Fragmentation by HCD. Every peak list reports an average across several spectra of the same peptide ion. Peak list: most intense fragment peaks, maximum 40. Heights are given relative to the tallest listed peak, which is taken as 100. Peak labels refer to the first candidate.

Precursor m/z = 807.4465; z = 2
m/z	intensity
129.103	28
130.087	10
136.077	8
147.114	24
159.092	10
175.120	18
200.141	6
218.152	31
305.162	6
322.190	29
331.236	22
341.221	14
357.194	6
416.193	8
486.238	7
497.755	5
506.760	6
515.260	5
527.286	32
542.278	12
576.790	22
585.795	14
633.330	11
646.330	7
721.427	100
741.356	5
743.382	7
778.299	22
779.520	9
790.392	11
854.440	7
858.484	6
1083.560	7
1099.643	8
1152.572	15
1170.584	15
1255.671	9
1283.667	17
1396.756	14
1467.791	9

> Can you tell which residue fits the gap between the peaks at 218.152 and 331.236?
A difference of 113.084 is observed; it matches leucine or isoleucine (L/I), residue mass 113.084.

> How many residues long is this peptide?
A total of 16 residues.

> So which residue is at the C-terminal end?
Lysine [K].

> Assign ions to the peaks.
* 147.114 = y1
* 218.152 = y2
* 331.236 = y3
* 1099.643 = y11
* 721.427 = y14 2+
* 416.193 = b4
* 515.260 = b5
* 741.356 = b7
* 854.440 = b8
* 506.760 = b10 2+
* 542.278 = b11 2+
* 1170.584 = b12
* 585.795 = b12 2+
* 1283.667 = b13
* 1396.756 = b14
* 1467.791 = b15
* 129.103 = y1-H2O
* 130.087 = y1-NH3
* 200.141 = y2-H2O
* 497.755 = b10-H2O 2+
* 1152.572 = b12-H2O
* 576.790 = b12-H2O 2+
* 633.330 = b13-H2O 2+
* 1255.671 = a13

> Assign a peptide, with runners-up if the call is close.
GDSRVPEISAASILAK
Reliability: 99%

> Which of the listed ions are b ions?
b4, b5, b7, b8, b10, b11, b12, b13, b14 and b15.

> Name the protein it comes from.
Ribonuclease HII (rnhB, P10442), residues 125 to 140.

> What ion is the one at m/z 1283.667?
m/z 1283.667 is identified as b13, representing the first 13 residues (GDSRVPEISAASI), charge 1+.

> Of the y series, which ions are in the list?
y1, y2, y3, y11 and y14.